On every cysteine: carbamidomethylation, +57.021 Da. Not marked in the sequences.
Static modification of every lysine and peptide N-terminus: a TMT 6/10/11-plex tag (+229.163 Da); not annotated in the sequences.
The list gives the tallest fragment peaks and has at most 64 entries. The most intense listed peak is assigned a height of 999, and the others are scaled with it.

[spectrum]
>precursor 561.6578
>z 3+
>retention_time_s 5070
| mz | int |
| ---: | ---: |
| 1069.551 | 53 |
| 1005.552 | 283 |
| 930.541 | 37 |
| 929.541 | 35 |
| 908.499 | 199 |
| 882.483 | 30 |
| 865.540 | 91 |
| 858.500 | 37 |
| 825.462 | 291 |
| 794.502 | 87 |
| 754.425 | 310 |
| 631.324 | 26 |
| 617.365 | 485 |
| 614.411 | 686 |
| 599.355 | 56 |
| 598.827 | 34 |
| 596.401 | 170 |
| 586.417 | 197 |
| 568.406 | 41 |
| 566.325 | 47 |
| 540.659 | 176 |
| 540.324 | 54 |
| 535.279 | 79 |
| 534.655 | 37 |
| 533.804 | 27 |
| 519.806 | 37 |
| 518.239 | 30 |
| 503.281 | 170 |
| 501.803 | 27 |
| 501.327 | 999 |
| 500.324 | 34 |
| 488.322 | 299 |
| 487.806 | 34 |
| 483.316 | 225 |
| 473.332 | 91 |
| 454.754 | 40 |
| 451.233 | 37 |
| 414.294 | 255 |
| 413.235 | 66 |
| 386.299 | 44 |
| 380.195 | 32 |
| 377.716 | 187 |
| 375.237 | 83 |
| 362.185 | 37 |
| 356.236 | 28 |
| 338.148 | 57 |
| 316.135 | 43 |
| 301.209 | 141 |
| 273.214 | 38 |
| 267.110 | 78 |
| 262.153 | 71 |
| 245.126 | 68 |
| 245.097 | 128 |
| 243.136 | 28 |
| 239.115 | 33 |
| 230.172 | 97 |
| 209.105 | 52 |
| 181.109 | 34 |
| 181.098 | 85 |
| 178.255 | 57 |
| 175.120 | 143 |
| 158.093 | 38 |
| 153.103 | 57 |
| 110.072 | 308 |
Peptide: ALSIPM[Oxidation]AHELISR, probability 99%
PTMs: oxidation on M6
Elemental formula: C71[13C]4H128N19[15N]O21S
From protein: Type I restriction enzyme endonuclease subunit (Dhaf_3955, B8FSI0)
Residues: 235-247
Species: Desulfitobacterium hafniense
Observed mass: 1681.952 Da
Peaks accounted for: {"y1": 175.120, "y2": 262.153, "y3": 375.237, "y4": 488.322, "y5": 617.365, "y6": 754.425, "y6(2+)": 377.716, "y7": 825.462, "y7(2+)": 413.235, "y9": 1069.551, "y9(2+)": 535.279, "b1": 301.209, "b2": 414.294, "b3": 501.327, "b4": 614.411, "b6": 858.500, "b7": 929.541, "b8(2+)": 533.804, "y1-17": 158.093, "y2-17": 245.126, "y5-18": 599.355, "y8-64": 908.499, "y9-64": 1005.552, "y9-64(2+)": 503.281, "b3-18": 483.316, "b4-18": 596.401, "b6-64": 794.502, "b7-64": 865.540, "a1": 273.214, "a2": 386.299, "a3": 473.332, "a4": 586.417, "precursor-64(3+)": 540.324, "int(AH-28)": 181.109, "int(AH)": 209.105, "int(HE-28)": 239.115, "int(EL)": 243.136, "int(PM[Oxidation])": 245.097, "int(HE)": 267.110, "int(PM[Oxidation]A)": 316.135, "int(AHE)": 338.148, "int(HEL-18)": 362.185, "int(HEL)": 380.195, "int(AHEL)": 451.233, "imm. H": 110.072, "whole tag": 230.172, "b7 isotope": 930.541}

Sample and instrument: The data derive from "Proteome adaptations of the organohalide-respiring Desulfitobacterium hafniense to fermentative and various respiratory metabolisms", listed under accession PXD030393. The sample was sourced from Desulfitobacterium hafniense DCB-2. Experimental condition: strain: DCB-2; material: cells; extract: OFF-Gel peptide fraction; fraction: 09. Digestion enzyme: trypsin. Instrument = Orbitrap Fusion Lumos; fragmentation = HCD.